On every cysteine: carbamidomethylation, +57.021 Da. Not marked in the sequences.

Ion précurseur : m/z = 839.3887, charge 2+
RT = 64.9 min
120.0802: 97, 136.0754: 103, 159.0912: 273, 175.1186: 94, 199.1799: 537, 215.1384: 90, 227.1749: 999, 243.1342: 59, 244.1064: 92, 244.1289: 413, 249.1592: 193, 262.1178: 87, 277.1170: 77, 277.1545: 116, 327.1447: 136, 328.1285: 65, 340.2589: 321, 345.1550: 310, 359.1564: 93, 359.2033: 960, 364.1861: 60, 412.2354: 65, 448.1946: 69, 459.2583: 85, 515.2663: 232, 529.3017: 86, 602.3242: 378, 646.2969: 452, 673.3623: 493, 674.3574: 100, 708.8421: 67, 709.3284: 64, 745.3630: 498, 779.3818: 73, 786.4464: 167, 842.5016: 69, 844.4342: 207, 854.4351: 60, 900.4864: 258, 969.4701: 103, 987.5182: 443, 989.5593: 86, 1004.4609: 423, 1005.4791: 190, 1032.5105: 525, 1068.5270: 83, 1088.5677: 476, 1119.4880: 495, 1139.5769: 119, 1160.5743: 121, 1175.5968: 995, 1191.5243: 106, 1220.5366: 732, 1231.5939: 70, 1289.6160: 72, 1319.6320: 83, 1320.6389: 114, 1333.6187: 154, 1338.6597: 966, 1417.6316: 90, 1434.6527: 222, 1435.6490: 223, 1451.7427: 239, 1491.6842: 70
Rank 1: WGTLTDCVVMRDPQ (99%)
Mods: only the fixed ones
Calculated mass: 1676.7651 Da
Share of listed intensity explained: 33%
Cleavages seen: 11 of 13
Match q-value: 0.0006
Organism: Homo sapiens
Observed mass: 1676.763 Da
Termini: one end was not made by the enzyme
Fragment annotation:
mz,ion
159.09,imm. W
244.11,b2
244.13,y2
327.14,b3-H2O
345.16,b3
359.16,y3
646.30,y5
708.84,y12-H2O++
745.36,y6
844.43,y7
1004.46,y8
1119.49,y9
1220.54,y10
1319.63,b11
1320.64,b11 isotope
1333.62,y11
1417.63,b12-NH3
1434.65,b12
1435.65,b12 isotope
1491.68,y13

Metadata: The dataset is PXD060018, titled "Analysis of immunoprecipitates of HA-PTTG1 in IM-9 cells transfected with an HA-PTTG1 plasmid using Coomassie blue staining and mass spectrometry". The sample comes from Homo sapiens. Anti-HA immunoprecipitation from IM-9 cells transfected with HA-PTTG1; SDS-PAGE, Coomassie-stained bands excised, alkylated, trypsin-digested; nano-LC-MS/MS on LTQ Orbitrap with 1100 HPLC. Recorded for this sample: strain: IM-9; material: cells; genotype: overexpression of HA-PTTG1; treatment: anti-HA immunoprecipitation (bait HA-PTTG1); extract: anti-HA agarose immunoprecipitate, SDS-PAGE gel bands. Proteins were cut into peptides with trypsin. The spectra come from LTQ Orbitrap, and fragmentation was by HCD.